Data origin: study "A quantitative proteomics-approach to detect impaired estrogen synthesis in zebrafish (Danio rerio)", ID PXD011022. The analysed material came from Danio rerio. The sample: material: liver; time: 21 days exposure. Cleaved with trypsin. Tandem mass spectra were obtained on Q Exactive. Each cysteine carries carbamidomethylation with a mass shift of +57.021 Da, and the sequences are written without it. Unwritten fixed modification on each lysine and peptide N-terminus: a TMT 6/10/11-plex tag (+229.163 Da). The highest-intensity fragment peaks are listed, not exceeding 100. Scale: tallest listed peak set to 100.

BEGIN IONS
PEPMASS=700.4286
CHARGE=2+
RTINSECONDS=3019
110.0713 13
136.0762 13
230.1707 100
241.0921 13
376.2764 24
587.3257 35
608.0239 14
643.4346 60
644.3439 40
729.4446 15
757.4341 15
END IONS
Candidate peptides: {"ELDGIPGIK": 0.99}
PTMs: only the fixed ones
Chemical formula: C58[13C]8H112N12[15N]2O18
Error: -4.4 ppm
Matched intensity: 80%
Cleavages seen: 4 of 8
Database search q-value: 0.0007
Neutral mass: 1398.843 Da
Assignments: 376.28 -> y1, 643.43 -> y4, 587.33 -> b3, 644.34 -> b4, 757.43 -> b5, 230.17 -> whole tag